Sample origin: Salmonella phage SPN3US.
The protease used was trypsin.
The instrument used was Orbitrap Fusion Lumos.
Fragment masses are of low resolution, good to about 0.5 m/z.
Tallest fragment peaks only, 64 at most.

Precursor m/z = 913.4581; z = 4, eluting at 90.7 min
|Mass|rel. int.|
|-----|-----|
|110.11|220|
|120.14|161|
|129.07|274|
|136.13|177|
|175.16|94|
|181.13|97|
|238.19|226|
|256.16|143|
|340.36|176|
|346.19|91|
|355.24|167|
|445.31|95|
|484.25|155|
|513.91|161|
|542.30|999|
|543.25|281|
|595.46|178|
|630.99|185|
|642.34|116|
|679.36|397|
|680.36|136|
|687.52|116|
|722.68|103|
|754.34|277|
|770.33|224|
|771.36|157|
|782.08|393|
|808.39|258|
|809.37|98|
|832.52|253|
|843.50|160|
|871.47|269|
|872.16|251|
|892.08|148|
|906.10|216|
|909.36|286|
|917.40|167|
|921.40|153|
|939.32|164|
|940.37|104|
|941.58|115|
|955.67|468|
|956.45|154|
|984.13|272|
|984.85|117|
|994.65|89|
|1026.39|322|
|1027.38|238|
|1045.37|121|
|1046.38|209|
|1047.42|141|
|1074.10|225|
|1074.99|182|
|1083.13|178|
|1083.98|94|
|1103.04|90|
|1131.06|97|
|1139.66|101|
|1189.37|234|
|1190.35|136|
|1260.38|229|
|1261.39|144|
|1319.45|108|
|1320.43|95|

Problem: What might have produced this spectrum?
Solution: RVVEGTQFEC(cam)LKDTFVGPTLIAYSMEHPGAAAR
How sure: confident, 99%
Other contenders: none

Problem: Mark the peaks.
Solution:
- 110.11: H immonium
- 120.14: F immonium
- 136.13: Y immonium
- 175.16: y1
- 256.16: b2
- 340.36: y7++
- 355.24: b3
- 445.31: y5
- 484.25: b4
- 513.91: y10++
- 542.30: y6
- 543.25: y6 isotope
- 630.99: y12++
- 642.34: b6
- 679.36: y7
- 680.36: y7 isotope
- 687.52: y13++
- 770.33: b7
- 782.08: b13++
- 808.39: y8
- 809.37: y8 isotope
- 832.52: b14++
- 871.47: y17++
- 917.40: b8
- 921.40: y9-H2O or y18++
- 939.32: y9
- 940.37: y9 isotope
- 955.67: b16++
- 984.13: b17++
- 994.65: y19++
- 1026.39: y10
- 1027.38: y10 isotope
- 1045.37: y20++
- 1046.38: b9
- 1047.42: b9 isotope
- 1074.10: b19-H2O++
- 1083.13: b19++
- 1139.66: b20++
- 1189.37: y11
- 1190.35: y11 isotope
- 1260.38: y12
- 1261.39: y12 isotope
- 1319.45: b11
- 1320.43: b11 isotope

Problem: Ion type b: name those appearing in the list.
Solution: b2, b3, b4, b6, b7, b8, b9, b11, b13, b14, b16, b17, b19 and b20.

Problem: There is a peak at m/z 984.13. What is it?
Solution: You are looking at b17++ at m/z 984.13, which corresponds to the first 17 residues (RVVEGTQFECLKDTFVG), charge 2+.

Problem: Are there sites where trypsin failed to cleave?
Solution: Cleavage did not occur after R1 and K12; the total is 2.

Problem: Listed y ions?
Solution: y1, y5, y6, y7, y8, y9, y10, y11, y12, y13, y17, y19 and y20.